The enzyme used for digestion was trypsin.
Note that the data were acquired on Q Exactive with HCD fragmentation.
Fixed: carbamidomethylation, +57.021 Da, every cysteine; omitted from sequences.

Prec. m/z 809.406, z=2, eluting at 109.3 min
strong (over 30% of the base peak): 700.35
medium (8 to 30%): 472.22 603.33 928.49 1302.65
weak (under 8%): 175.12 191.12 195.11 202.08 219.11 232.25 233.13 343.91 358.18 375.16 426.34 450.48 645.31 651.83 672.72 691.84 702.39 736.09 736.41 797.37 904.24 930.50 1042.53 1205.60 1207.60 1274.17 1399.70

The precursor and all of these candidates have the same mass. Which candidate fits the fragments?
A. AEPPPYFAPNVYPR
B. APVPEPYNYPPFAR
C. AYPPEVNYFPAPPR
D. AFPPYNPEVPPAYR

D, namely AFPPYNPEVPPAYR.

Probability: 99%
Fragment annotation:
y1	175.12
a2	191.12
int(PP)	195.11
b2	219.11
int(PPY)	358.18
int(PYN)	375.16
int(PPYN)	472.22
y5	603.33
y11++	651.83
y12-NH3++	691.84
y12++	700.35
y6	702.39
y8	928.49
y9	1042.53
y10	1205.60
y11	1302.65
y12	1399.70